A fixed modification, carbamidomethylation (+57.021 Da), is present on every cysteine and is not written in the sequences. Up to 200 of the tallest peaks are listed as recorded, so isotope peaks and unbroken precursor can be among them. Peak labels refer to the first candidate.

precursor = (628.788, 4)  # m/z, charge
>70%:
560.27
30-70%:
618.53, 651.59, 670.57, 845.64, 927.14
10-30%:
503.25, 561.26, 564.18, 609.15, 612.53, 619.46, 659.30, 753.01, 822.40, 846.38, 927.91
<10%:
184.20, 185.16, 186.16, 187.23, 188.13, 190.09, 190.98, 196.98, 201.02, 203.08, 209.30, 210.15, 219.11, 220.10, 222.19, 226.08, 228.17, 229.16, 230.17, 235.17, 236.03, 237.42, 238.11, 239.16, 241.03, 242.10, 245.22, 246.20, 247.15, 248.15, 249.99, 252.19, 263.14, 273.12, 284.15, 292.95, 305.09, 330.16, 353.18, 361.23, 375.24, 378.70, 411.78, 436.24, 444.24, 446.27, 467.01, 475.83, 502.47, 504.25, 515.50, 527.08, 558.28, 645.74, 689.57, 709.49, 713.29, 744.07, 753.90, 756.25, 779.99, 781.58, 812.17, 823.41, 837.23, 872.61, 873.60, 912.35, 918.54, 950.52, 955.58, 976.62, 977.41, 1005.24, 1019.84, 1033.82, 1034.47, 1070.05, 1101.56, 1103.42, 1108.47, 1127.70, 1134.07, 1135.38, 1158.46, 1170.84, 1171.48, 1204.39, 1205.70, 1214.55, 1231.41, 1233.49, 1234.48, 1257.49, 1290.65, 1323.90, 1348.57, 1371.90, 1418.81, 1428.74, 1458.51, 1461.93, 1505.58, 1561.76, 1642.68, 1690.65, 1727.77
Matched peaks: 246.20 -> y2 | 375.24 -> y3 | 446.27 -> y4 | 503.25 -> y5 | 560.27 -> y6 | 659.30 -> y7 | 330.16 -> y7 2+ | 822.40 -> y8 | 411.78 -> y8 2+ | 475.83 -> y9 2+ | 709.49 -> b12 2+ | 753.01 -> b13 2+ | 781.58 -> b14 2+ | 845.64 -> b15 2+ | 564.18 -> b15 3+ | 927.14 -> b16 2+ | 618.53 -> b16 3+ | 651.59 -> b17 3+ | 670.57 -> b18 3+ | 689.57 -> b19 3+ | 713.29 -> b20 3+ | 756.25 -> b21 3+ | 779.99 -> b22 3+ | 744.07 -> b13-H2O 2+ | 612.53 -> b16-H2O 3+ | 561.26 -> y6 isotope | 823.41 -> y8 isotope
Peptide matches:
1. N(+0.98)NYRNAHSATTWSGQYVGGAEAR selected as M+1 (prob. 0.30)
2. NNYRN(+0.98)AHSATTWSGQYVGGAEAR selected as M+1 (prob. 0.15)
3. N(+0.98)N(+0.98)YRNAHSATTWSGQYVGGAEAR (prob. 0.15)
4. N(+0.98)NYRN(+0.98)AHSATTWSGQYVGGAEAR (prob. 0.15)
Neutral mass: 2511.123 Da (M+1 peak)

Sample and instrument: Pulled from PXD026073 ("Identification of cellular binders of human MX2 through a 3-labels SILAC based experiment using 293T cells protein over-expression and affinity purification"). Sample: Homo sapiens. Recorded for this sample: strain: 293T; material: cell lysate; extract: streptavidin affinity purification. Proteins were cut into peptides with trypsin. The data come from LTQ Orbitrap Velos. Fragment tolerance: 0.5 m/z.